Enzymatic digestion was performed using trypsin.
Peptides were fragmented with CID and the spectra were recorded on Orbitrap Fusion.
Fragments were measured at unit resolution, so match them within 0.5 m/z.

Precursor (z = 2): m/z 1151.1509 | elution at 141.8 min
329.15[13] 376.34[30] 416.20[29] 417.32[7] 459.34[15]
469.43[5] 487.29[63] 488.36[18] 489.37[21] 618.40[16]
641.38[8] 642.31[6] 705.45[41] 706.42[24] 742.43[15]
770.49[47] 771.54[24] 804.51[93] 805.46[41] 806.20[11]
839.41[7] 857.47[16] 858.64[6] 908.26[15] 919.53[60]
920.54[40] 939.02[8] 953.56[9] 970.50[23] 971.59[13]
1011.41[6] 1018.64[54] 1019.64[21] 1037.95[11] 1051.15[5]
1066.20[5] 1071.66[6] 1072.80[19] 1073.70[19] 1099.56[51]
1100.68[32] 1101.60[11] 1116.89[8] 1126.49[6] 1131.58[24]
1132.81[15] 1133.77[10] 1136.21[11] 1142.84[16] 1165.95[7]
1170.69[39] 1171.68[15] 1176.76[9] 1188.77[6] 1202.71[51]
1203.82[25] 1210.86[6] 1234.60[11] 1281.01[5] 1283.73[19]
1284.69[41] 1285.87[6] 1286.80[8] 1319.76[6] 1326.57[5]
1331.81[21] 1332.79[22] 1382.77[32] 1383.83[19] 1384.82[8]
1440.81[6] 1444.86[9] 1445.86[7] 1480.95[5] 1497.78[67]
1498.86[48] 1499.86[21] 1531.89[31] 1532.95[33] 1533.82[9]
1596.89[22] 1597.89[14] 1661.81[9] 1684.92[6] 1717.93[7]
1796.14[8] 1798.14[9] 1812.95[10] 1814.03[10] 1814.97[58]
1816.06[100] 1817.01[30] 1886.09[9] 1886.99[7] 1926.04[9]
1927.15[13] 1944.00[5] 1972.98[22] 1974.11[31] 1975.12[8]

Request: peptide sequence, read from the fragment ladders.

The neutral mass calculated from the precursor m/z 1151.1509 and charge 2+ is 2300.287 Da.

Start at 19.018 (water plus a proton) and follow the y series from the C-terminus:
y1 376.34: +357.32 = K(+229.16)
y2 489.37: +113.03 = L/I
y3 618.40: +129.03 = E
y4 705.45: +87.05 = S
y5 804.51: +99.06 = V
y6 919.53: +115.02 = D
y7 1018.64: +99.11 = V
y8 1131.58: +112.94 = L/I
y9 1202.71: +71.13 = A
y10 1331.81: +129.10 = E
y11 1444.86: +113.05 = L/I
y12 1531.89: +87.03 = S
y 1717.93: +186.04 = maybe W, or A + D, or E + G, or S + V; order not shown
y 1814.97: +97.04 = P
y 1886.09: +71.12 = A
y 1972.98: +86.89 = S
From the last y ion to the intact peptide (MH+): 328.31 = V with the terminal +229.16

Starting from a proton (1.007), the b series reads from the N-terminus:
b1 329.15: +328.14 = V with the terminal +229.16
b2 416.20: +87.05 = S
b3 487.29: +71.09 = A
b5 641.38: +154.09 = maybe G + P; order not shown
b6 770.49: +129.11 = E
b7 857.47: +86.98 = S
b8 970.50: +113.03 = L/I
b9 1099.56: +129.06 = E
b10 1170.69: +71.13 = A
b11 1283.73: +113.04 = L/I
b12 1382.77: +99.04 = V
b13 1497.78: +115.01 = D
b14 1596.89: +99.11 = V
b16 1812.95: +216.06 = maybe D + T, or E + S; order not shown
b17 1926.04: +113.09 = L/I
The gap from the last b ion to the whole peptide (MH+, less water) is 357.24, which corresponds to K(+229.16)

Joining the ladders at b 641.38 and y 1717.93: 57.01 = G

It matches [TMT6plex]-VSAPGESIEALVDVSELK[TMT6plex], which is 2300.288 Da by calculation. The ladders do not distinguish L from I.

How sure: confident, 99%
Marked peaks: 804.51 = y5; 1497.78 = b13; 487.29 = b3; 919.53 = y6; 1814.97 = y15; 1018.64 = y7; 1099.56 = b9; 1202.71 = y9; 1498.86 = b13 isotope; 770.49 = b6; 805.46 = y5 isotope; 705.45 = y4; 920.54 = y6 isotope; 1170.69 = b10; 1532.95 = y12 isotope; 1382.77 = b12; 1100.68 = b9 isotope; 1531.89 = y12; 1974.11 = y17 isotope; 376.34 = y1; 416.20 = b2; 1203.82 = y9 isotope; 771.54 = b6 isotope; 1131.58 = y8; 706.42 = y4 isotope; 970.50 = b8; 1972.98 = y17; 1332.79 = y10 isotope; 1596.89 = b14; 1019.64 = y7 isotope; 1331.81 = y10; 489.37 = y2; 1383.83 = b12 isotope; 1283.73 = b11; 488.36 = b3 isotope; 618.40 = y3; 857.47 = b7; 908.26 = y15^2; 1171.68 = b10 isotope; 459.34 = a3; 742.43 = a6; 1597.89 = b14 isotope; 329.15 = b1; 971.59 = b8 isotope; 1927.15 = b17 isotope; 1814.03 = b16 isotope; 1812.95 = b16; 1926.04 = b17; 953.56 = b8-NH3; 1444.86 = y11; 1886.09 = y16; 641.38 = b5; 839.41 = b7-H2O; 1445.86 = y11 isotope; 1886.99 = y16 isotope; 1717.93 = y14; 417.32 = b2 isotope; 858.64 = b7 isotope; 1071.66 = a9; 469.43 = b3-H2O